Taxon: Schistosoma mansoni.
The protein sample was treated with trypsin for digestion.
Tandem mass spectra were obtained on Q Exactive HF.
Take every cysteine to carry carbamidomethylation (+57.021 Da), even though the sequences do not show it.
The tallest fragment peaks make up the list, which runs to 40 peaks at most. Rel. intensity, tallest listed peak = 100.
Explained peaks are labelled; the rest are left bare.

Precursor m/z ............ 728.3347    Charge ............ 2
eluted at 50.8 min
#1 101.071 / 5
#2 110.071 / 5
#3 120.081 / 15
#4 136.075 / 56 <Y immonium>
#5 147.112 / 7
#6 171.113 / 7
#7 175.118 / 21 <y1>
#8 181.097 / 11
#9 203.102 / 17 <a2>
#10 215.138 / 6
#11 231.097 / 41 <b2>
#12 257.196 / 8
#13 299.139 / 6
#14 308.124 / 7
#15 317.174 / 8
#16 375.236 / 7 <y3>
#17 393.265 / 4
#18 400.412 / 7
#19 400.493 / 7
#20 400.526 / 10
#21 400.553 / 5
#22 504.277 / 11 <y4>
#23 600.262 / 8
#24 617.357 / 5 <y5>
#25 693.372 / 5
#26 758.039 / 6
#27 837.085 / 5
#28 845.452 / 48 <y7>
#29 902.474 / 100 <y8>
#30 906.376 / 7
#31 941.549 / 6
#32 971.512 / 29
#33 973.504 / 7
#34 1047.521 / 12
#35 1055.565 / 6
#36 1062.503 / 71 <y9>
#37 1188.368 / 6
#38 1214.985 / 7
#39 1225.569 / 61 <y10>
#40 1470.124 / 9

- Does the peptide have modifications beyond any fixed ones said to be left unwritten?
  None to report.

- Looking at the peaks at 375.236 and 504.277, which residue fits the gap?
  The observed gap, 129.041, agrees with the residue mass of glutamate (E), 129.043.

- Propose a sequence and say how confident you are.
  TEYCGPMIESLR
Chance of being right: 99%

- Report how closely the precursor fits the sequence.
  The expected m/z is 728.3340, making the error +1.0 ppm.